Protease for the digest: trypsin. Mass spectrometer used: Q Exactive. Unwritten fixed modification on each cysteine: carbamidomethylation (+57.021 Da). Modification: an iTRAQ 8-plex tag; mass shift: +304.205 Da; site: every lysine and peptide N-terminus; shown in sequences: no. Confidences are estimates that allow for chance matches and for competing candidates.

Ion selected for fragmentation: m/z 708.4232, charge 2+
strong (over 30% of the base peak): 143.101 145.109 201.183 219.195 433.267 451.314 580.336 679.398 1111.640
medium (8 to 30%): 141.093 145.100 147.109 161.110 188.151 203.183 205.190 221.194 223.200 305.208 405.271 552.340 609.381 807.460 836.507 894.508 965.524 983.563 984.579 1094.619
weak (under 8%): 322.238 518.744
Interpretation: QFVQSAK
Confidence: very strong
Mods: only the fixed ones
Chemical formula: C50[13C]14H106N16[15N]2O17
Calculated monoisotopic mass: 1414.8394 Da
Precursor mass error: -5.3 ppm
Explained intensity: 45%
Cleavages seen: 5 of 6
Ion assignments:
b1 433.27
b2 580.34
b3 679.40
y1 451.31
y3 609.38
a2 552.34
y5 836.51
tag ion 305.21
b4 807.46
y6 983.56
a1 405.27
b6 965.52